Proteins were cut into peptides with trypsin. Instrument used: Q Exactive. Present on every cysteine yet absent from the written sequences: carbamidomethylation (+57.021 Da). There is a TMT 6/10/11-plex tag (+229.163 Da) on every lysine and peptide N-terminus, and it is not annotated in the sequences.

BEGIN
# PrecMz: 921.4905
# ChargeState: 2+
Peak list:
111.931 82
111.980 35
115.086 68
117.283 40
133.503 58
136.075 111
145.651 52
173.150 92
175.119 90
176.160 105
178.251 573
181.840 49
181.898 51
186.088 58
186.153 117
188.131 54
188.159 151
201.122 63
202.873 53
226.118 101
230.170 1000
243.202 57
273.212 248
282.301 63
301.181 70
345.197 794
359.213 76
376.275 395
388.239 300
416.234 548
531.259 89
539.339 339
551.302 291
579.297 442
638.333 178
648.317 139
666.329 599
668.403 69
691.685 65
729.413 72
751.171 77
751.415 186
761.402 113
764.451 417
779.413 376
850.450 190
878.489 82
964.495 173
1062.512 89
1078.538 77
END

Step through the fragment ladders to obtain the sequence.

The precursor, m/z 921.4905 with charge state 2+, has neutral mass 1840.966 Da.

In the y series, reading runs from the C-terminus and begins at water plus a proton (19.018):
y1 376.275: +357.257 = K(+229.16)
y2 539.339: +163.064 = Y
y4 764.451: +225.112 = a gap, perhaps P + Q
y5 878.489: +114.038 = N
Remainder from the last y ion to MH+: 963.48 = an unresolved gap

Start at 1.007 (a proton) and follow the b series from the N-terminus:
b1 345.197: +344.190 = D with the terminal +229.16
b2 416.234: +71.037 = A
b3 579.297: +163.063 = Y
b4 666.329: +87.032 = S
b5 779.413: +113.084 = L/I
b6 850.450: +71.037 = A
b7 964.495: +114.045 = N
b8 1078.538: +114.043 = N

So far the sequence reads DAYSLANN[225.112 Da]YK, with masses in place of the unread parts. L stands for leucine or isoleucine, which have the same mass.

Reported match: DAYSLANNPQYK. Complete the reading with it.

- PQ: calculated 225.111, observed 225.112
Its calculated mass is 1840.973 Da, and the precursor gives 1840.966.

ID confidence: 0.99
Annotated peaks:
136.075 → immonium Y
186.088 → int. AN
201.122 → int. SL
226.118 → int. PQ
230.170 → whole tag
345.197 → b1
376.275 → y1
388.239 → a2
416.234 → b2
539.339 → y2
551.302 → a3
579.297 → b3
638.333 → a4
648.317 → b4-H2O
666.329 → b4
751.415 → a5
761.402 → b5-H2O
764.451 → y4
779.413 → b5
850.450 → b6
878.489 → y5
964.495 → b7
1078.538 → b8